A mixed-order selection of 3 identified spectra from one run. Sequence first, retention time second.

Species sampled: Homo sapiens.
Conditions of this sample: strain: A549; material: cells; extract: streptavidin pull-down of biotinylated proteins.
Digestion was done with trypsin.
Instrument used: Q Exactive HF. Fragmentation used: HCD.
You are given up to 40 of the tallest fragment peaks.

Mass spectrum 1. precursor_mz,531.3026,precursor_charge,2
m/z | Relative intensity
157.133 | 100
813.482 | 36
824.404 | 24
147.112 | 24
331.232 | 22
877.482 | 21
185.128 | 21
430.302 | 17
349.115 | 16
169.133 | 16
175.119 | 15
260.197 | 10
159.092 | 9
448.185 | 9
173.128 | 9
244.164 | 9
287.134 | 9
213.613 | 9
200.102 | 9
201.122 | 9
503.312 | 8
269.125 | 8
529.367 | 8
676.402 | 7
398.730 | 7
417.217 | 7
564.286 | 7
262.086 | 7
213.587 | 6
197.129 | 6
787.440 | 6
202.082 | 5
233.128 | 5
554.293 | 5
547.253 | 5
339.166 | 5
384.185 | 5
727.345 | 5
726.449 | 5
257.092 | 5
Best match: AISNM(ox)VVALK
ID confidence: 99%
Runners-up: none in contention
Marked peaks:
147.112,y1
260.197,y2
331.232,y3
430.302,y4
529.367,y5
676.402,y6
877.482,y8
185.128,b2
726.449,y7-64
813.482,y8-64
157.133,a2
244.164,a3
173.128,int. IS-28
201.122,int. IS
202.082,int. SN
262.086,int. NM(ox)
349.115,int. SNM(ox)
417.217,int. M(ox)VVA
448.185,int. SNM(ox)V
Recorded at 34.4 min

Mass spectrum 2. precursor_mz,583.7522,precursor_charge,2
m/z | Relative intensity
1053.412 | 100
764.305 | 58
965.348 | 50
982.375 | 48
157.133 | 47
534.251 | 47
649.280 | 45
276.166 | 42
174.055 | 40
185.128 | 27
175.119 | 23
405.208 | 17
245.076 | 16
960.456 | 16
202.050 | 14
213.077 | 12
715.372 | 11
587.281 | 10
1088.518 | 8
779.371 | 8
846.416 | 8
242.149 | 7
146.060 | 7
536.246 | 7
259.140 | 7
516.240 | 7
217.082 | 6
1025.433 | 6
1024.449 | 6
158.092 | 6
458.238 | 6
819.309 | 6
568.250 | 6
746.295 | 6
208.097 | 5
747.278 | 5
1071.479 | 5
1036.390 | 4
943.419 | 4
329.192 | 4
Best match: IAW(diox)DDEETR
ID confidence: 90%
Runners-up: none in contention
Marked peaks:
175.119,y1
276.166,y2
405.208,y3
534.251,y4
649.280,y5
764.305,y6
982.375,y7
1053.412,y8
185.128,b2
158.092,y1-17
259.140,y2-17
516.240,y4-18
746.295,y6-18
747.278,y6-17
965.348,y7-17
1036.390,y8-17
157.133,a2
217.082,int. DE-28
245.076,int. DE
Recorded at 30.0 min

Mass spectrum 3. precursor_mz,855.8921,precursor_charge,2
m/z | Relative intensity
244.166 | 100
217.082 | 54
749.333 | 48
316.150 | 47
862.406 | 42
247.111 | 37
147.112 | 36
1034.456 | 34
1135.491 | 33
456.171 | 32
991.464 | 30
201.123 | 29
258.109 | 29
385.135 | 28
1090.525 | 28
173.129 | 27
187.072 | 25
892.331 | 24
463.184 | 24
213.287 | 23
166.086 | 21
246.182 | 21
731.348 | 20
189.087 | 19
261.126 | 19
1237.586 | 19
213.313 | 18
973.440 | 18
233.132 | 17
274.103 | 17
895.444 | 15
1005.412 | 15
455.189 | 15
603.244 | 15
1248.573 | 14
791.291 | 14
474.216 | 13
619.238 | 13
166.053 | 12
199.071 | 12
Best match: SEVM(ox)LTGDMGSLDDPK
ID confidence: 90%
Runners-up: none in contention
Marked peaks:
147.112,y1
244.166,y2
474.216,y4
1135.491,y11
1248.573,y12
217.082,b2
316.150,b3
463.184,b4
199.071,b2-18
189.087,a2
173.129,int. SL-28
201.123,int. SL
233.132,int. M(ox)L-28
247.111,int. VM(ox)
261.126,int. M(ox)L
274.103,int. TGD
Recorded at 45.6 min